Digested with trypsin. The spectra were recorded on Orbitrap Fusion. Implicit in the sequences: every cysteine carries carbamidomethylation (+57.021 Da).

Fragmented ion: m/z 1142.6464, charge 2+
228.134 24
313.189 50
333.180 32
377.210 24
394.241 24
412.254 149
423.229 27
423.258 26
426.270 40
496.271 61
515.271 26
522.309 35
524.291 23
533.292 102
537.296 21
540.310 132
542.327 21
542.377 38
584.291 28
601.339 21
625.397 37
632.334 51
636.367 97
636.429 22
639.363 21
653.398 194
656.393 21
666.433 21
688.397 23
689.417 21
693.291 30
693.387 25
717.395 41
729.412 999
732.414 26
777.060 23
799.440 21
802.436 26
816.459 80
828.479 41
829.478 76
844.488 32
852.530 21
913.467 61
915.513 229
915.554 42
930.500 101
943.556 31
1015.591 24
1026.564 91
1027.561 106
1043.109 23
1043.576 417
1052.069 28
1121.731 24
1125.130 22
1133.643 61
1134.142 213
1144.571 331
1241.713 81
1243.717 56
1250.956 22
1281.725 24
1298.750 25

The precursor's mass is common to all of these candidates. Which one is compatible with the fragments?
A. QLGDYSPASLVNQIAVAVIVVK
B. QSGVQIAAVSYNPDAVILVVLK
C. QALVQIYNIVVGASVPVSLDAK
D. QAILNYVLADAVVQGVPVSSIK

The answer is QALVQIYNIVVGASVPVSLDAK, option C. Count the b and y ions that match: 0 for A, 0 for B, 15 for C and 7 for D.

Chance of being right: 0.99
What each peak is: 729.412 y7+; 1043.576 b9+; 915.513 y9+; 1134.142 precursor-NH3++; 653.398 b6+; 412.254 b4+; 540.310 b5+; 1027.561 b9-NH3+ isotope; 533.292 y5+; 930.500 b8+; 636.367 b6-NH3+; 1026.564 b9-NH3+; 1241.713 b11+; 816.459 b7+; 913.467 b8-NH3+; 1133.643 precursor-H2O++; 313.189 b3+; 828.479 y8+; 426.270 int NIVV; 625.397 a6+; 522.309 b5-H2O+; 333.180 y3+; 1298.750 b12+; 1281.725 b12-NH3+; 228.134 int VQ; 394.241 b4-H2O+; 1015.591 a9+; 1043.109 y20++; 799.440 b7-NH3+